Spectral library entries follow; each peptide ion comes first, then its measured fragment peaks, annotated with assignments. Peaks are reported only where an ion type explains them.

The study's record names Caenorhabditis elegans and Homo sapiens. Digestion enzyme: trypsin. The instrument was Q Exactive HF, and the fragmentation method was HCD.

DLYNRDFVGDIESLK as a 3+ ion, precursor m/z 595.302
129.102 = 18 "y1-18";
130.086 = 13 "y1-17";
136.076 = 30 "immonium Y";
147.113 = 24 "y1";
173.056 = 3 "internal GD";
201.124 = 100 "a2";
229.119 = 17 "b2";
235.108 = 6 "internal DF-28";
260.197 = 10 "y2";
263.102 = 3 "internal DF";
272.125 = 3 "internal VGD";
286.140 = 4 "internal GDI";
347.230 = 16 "y3";
476.272 = 9 "y4";
549.242 = 10 "internal YNRD";
589.360 = 12 "y5";
662.326 = 5 "b5";
696.858 = 5 "y12^2";
697.358 = 5 "y12^2 13C";
704.380 = 4 "y6";
761.405 = 29 "y7";
777.355 = 19 "b6";
778.387 = 26 "y13^2";
860.475 = 4 "y8";
896.424 = 10 "a7";
924.420 = 15 "b7";
1080.509 = 3 "b9"
Match probability: 99%